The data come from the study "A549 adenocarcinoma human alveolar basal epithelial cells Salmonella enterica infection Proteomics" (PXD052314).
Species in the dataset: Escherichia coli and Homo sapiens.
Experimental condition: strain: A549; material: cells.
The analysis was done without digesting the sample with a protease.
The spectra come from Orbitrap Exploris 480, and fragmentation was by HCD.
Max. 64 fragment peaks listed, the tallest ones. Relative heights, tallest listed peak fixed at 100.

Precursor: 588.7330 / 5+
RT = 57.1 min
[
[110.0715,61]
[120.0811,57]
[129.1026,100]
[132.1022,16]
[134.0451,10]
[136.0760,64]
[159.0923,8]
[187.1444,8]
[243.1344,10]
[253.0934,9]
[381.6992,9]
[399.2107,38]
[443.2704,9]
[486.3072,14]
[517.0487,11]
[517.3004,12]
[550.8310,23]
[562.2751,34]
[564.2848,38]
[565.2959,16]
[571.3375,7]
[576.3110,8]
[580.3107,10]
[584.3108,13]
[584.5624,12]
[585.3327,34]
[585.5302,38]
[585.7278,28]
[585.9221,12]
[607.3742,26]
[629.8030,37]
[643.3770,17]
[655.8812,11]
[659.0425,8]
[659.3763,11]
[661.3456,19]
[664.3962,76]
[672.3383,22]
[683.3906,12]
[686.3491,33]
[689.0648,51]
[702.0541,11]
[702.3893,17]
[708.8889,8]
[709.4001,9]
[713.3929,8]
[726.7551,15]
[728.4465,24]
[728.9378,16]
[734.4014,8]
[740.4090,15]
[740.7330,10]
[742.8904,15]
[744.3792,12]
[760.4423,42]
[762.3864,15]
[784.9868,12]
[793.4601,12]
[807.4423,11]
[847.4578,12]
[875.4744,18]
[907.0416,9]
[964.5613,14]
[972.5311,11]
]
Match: RNQYVTLHDMILKNIEKIKRPRSS (secure)
PTMs: none | Formula: C128H219N41O36S | Precursor error: -0.0 ppm | Explained intensity: 65% | Bond coverage: 14 of 23 | Protein match: Proteasome activator complex subunit 3 (PSME3, P61289) | Species: Homo sapiens | Observed mass: 2938.629 Da
Peak annotations:
486.3072	y8++
550.8310	y9++
607.3742	y10++
664.3962	y11++
443.2704	y11+++
728.4465	y12++
784.9868	y13++
907.0416	y15++
964.5613	y16++
643.3770	y16+++
689.0648	y17+++
726.7551	y18+++
760.4423	y19+++
793.4601	y20+++
399.2107	b3
562.2751	b4
661.3456	b5
762.3864	b6
381.6992	b6++
875.4744	b7
564.2848	b9++
629.8030	b10++
686.3491	b11++
742.8904	b12++
576.3110	b14+++
655.8812	y11-NH3++
744.3792	b6-H2O
734.4014	a6
585.3327	p-NH3^5
243.1344	int(IE)
253.0934	int(HD)
110.0715	H immonium
136.0760	Y immonium
585.5302	p-NH3^5 M+1
585.7278	p-NH3^5 M+2